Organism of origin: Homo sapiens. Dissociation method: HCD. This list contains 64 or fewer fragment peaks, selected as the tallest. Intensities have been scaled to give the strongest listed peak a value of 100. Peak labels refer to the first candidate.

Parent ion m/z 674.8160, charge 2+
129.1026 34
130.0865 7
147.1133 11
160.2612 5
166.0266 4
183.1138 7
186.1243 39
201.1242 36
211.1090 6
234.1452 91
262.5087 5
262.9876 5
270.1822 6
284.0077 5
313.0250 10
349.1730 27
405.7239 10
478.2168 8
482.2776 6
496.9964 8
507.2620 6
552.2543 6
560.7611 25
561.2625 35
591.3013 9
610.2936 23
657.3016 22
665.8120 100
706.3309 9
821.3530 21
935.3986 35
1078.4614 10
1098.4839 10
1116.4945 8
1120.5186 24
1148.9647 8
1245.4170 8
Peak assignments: 147.11 is y1; 234.15 is y2; 349.17 is y3; 478.22 is y4; 591.30 is y5; 706.33 is y6; 821.35 is y7; 935.40 is y8; 1120.52 is y10; 560.76 is y10++; 610.29 is y11++; 129.10 is y1-H2O; 130.09 is y1-NH3; 552.25 is y10-NH3++; 211.11 is b2-H2O; 201.12 is a2; 665.81 is prec-H2O++; 186.12 is int GK
Candidate: EVGKNDDLEDSK (prob. 99%)
Modifications: none
Precursor error: +1.5 ppm
Matched intensity: 74%
Cleavages seen: 10 of 11
From protein: Protein Mdm4 (MDM4, O15151)
Position in protein: 277-288
Protein's organism: Homo sapiens
Measured neutral mass: 1347.617 Da